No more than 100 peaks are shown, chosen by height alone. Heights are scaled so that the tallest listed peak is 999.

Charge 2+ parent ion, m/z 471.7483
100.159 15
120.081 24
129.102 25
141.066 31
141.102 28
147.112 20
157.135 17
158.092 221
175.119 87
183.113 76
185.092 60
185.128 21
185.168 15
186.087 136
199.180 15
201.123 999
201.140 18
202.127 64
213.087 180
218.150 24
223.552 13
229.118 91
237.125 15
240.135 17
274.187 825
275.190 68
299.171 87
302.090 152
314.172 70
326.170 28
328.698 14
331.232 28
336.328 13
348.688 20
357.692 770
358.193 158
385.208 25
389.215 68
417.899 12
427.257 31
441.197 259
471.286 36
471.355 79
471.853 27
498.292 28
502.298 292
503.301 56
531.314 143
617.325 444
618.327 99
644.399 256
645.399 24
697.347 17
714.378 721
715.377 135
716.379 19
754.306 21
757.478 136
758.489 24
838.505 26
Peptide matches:
1) DLPDLDVR - 0.99
Precursor error: +0.3 ppm; Matched intensity: 77%; Bonds covered: 6 of 7; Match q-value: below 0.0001; Protein: Malonyl CoA-acyl carrier protein transacylase (BSQ49_03605, A0A3S6QNA8); Protein's organism: Liquorilactobacillus hordei; Neutral mass: 941.482 Da; Residues the ladder does not order: D1-L2
Peak labels:
y1-NH3	158.092
y1	175.119
PD-CO internal	185.092
a2	201.123
a2 isotope	202.127
PD internal	213.087
b2	229.118
y2	274.187
y2 isotope	275.190
b3	326.170
y6-H2O^2+	348.688
y6^2+	357.692
y6^2+ isotope	358.193
y3	389.215
b4	441.197
y4	502.298
y4 isotope	503.301
y5	617.325
y5 isotope	618.327
y6-NH3	697.347
y6	714.378
y6 isotope	715.377
y6 2nd isotope	716.379

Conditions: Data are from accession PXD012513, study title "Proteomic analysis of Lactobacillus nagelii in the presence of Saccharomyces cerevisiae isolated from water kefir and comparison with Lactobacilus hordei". Sample details: organism: Liquorilactobacillus hordei; strain: TMW 1.1822; material: whole culture cells; treatment: none (single culture); time: 10 hour; medium: water kefir medium. The enzyme used for digestion was trypsin. Fragmentation: HCD; instrument: Q Exactive HF.